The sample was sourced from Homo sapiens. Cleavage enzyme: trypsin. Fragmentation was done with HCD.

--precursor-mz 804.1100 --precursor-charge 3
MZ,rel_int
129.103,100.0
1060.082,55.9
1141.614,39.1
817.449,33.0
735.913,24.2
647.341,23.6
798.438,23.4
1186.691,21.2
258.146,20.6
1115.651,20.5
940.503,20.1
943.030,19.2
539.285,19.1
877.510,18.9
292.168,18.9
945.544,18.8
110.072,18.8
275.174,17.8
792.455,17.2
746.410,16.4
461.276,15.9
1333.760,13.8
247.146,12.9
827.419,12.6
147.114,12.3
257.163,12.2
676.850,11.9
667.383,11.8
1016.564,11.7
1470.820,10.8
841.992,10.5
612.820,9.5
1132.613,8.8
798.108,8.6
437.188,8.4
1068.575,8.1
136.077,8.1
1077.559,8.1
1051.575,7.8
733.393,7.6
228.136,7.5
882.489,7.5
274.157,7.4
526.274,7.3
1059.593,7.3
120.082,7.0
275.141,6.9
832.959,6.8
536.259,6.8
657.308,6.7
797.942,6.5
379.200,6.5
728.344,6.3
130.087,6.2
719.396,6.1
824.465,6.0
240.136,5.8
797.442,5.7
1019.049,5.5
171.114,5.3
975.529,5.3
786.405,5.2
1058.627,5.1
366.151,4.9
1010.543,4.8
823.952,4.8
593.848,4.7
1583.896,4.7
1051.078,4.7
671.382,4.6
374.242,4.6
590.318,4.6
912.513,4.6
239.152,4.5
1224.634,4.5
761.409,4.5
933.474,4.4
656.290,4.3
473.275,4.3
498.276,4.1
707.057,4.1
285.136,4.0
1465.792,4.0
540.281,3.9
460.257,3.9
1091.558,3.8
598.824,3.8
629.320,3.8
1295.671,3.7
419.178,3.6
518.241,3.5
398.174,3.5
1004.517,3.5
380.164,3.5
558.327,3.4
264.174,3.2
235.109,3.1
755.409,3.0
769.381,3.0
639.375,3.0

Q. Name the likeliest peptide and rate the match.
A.
1) KYSFMAVIHFAGLKAVGESVQK (prob. 0.99)

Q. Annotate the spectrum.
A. 147.114 -> y1, 275.174 -> y2, 374.242 -> y3, 461.276 -> y4, 590.318 -> y5, 647.341 -> y6, 746.410 -> y7, 817.449 -> y8, 945.544 -> y9, 473.275 -> y9^2+, 1058.627 -> y10, 1115.651 -> y11, 558.327 -> y11^2+, 1186.691 -> y12, 593.848 -> y12^2+, 1333.760 -> y13, 667.383 -> y13^2+, 1470.820 -> y14, 735.913 -> y14^2+, 1583.896 -> y15, 792.455 -> y15^2+, 841.992 -> y16^2+, 877.510 -> y17^2+, 943.030 -> y18^2+, 1016.564 -> y19^2+, 1060.082 -> y20^2+, 707.057 -> y20^3+, 1141.614 -> y21^2+, 761.409 -> y21^3+, 292.168 -> b2, 379.200 -> b3, 526.274 -> b4, 657.308 -> b5, 728.344 -> b6, 827.419 -> b7, 940.503 -> b8, 1077.559 -> b9, 539.285 -> b9^2+, 1224.634 -> b10, 612.820 -> b10^2+, 1295.671 -> b11, 676.850 -> b12^2+, 733.393 -> b13^2+, 797.442 -> b14^2+, 832.959 -> b15^2+, 882.489 -> b16^2+, 975.529 -> b18^2+, 1019.049 -> b19^2+, 1068.575 -> b20^2+, 1132.613 -> b21^2+, 129.103 -> y1-H2O, 130.087 -> y1-NH3, 257.163 -> y2-H2O, 258.146 -> y2-NH3, 1051.078 -> y20-H2O^2+, 1051.575 -> y20-NH3^2+, 274.157 -> b2-H2O, 275.141 -> b2-NH3, 823.952 -> b15-H2O^2+, 264.174 -> a2, 498.276 -> a4, 629.320 -> a5, 912.513 -> a8, 798.108 -> precursor-H2O^3+, 798.438 -> precursor-NH3^3+, 171.114 -> AV internal, 228.136 -> VQ internal, 235.109 -> SF internal, 285.136 -> HF internal, 366.151 -> SFM internal, 380.164 -> YSF-H2O internal, 398.174 -> YSF internal, 437.188 -> SFMA internal, 110.072 -> immonium H, 120.082 -> immonium F, 136.077 -> immonium Y, 797.942 -> b14^2+ 13C